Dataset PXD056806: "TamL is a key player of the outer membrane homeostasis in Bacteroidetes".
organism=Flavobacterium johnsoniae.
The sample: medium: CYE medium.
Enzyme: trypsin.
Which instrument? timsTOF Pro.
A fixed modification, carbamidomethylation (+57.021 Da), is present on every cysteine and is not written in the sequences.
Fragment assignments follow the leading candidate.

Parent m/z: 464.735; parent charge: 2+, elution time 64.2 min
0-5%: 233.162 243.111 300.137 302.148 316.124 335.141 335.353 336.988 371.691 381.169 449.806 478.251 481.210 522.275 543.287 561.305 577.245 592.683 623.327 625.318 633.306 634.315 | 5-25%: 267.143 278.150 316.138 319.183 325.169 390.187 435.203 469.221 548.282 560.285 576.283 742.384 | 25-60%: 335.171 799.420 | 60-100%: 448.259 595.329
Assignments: 448.259 (y4); 595.329 (y5); 799.420 (y7); 335.171 (y3); 742.384 (y6); 278.150 (y2); 576.283 (b5-H2O); 316.124 (b3-H2O); 481.210 (b4); 633.306 (b6-H2O)
Suggested sequence: EGFFIGMK (99%)
Elemental formula: C44H65N9O11S
Backbone bonds with an ion: 6 of 7
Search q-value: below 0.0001
Precursor neutral mass: 927.455 Da
Residues whose order the peaks leave open: M7-K8